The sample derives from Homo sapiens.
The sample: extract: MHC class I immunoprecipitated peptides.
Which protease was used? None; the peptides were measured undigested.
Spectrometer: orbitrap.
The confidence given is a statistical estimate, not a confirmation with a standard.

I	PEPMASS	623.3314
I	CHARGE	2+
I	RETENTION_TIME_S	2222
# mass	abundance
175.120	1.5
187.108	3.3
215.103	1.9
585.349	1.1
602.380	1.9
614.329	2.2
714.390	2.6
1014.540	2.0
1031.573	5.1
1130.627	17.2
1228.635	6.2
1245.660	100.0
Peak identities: 175.120: y1, 602.380: y5, 1031.573: y9, 1130.627: y10, 215.103: b2, 585.349: y5-NH3, 714.390: y6-NH3, 1014.540: y9-NH3, 187.108: a2, 614.329: parent-H2O²⁺, 1245.660: parent
Candidate peptides:
* DVSNVEAIRSR (0.90)
Theoretical neutral mass: 1244.6473 Da
Share of listed intensity explained: 96%
Bonds covered: 4 of 10
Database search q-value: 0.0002
Protein's organism: Homo sapiens
Residues the ladder does not order: S3-E6, A7-S10